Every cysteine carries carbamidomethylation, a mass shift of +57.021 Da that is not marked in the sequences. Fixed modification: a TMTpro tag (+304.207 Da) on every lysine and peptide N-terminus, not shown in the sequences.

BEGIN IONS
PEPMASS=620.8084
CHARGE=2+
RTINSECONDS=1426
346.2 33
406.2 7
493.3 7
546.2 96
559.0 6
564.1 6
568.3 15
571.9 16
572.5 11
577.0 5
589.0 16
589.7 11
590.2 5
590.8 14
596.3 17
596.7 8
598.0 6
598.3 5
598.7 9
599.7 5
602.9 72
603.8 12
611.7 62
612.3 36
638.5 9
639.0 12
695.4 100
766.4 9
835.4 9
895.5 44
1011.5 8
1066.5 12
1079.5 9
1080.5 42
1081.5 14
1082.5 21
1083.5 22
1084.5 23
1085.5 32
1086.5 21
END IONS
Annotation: b_4 (695.4), y_5 (546.2), precursor-H2O^2+ (611.7), b_6 (895.5), y_3 (346.2), b_8 (1066.5), y_8 (835.4), b_5 (766.4), b_2 (493.3), b_1 (406.2)
Proposed sequence: TSSDAEGNR
Match confidence: 99%
Modifications: only the fixed ones; Chemical formula: C42[13C]7H82N14[15N]2O21; Precursor error: +0.5 ppm; Bonds covered: 6 of 8; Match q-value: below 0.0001; Protein match: biotin--[biotin carboxyl-carrier protein] ligase (KY5_5063, A0A291QEE3); Protein's organism: Streptomyces formicae; Order not fixed by the main ion series: S3-D4, G7-N8

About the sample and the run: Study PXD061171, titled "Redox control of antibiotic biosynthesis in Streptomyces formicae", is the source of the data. Sampled organism(s): Streptomyces formicae. Experimental condition: material: whole-cell biomass; medium: SFM agar; time: 5 days growth. Digest: trypsin. Acquisition details: instrument Orbitrap Eclipse, fragmentation CID. Fragment m/z values are accurate only to about 0.5.